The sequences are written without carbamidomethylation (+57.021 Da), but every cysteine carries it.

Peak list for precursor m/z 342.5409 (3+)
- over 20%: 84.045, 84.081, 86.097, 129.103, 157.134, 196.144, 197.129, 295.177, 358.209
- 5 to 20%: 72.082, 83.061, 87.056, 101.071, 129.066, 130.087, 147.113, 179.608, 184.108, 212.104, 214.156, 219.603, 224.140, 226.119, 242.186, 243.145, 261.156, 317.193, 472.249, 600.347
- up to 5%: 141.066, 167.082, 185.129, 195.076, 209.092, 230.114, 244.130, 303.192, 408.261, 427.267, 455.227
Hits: {"QLALKNPNK": 0.99}
Molecular formula: C45H80N14O13; Theoretical neutral mass: 1024.6029 Da; Precursor error: -2.0 ppm; Explained intensity: 71%; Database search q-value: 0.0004; Order not fixed by the main ion series: Q1-L4
What each peak is: 147.113 [y1], 261.156 [y2], 358.209 [y3], 179.608 [y3++], 472.249 [y4], 600.347 [y5], 129.103 [y1-H2O], 130.087 [y1-NH3], 243.145 [y2-H2O], 244.130 [y2-NH3], 455.227 [y4-NH3], 224.140 [b2-H2O], 295.177 [b3-H2O], 408.261 [b4-H2O], 101.071 [a1], 214.156 [a2], 427.267 [internal ALKN], 84.045 [Imm-Q-NH3], 84.081 [Imm-K-NH3], 86.097 [Imm-L/I], 87.056 [Imm-N]

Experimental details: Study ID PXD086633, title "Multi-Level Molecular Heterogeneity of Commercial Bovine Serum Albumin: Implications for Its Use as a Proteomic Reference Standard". Species: Bos taurus. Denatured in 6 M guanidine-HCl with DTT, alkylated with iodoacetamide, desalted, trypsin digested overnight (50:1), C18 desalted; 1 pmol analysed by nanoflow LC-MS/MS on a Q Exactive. Recorded for this sample: material: commercial serum albumin preparation; commercial source: Amersham/GE Healthcare; extract: reduced, carbamidomethylated, trypsin digest. enzyme=trypsin. Instrument and fragmentation method: Q Exactive, HCD.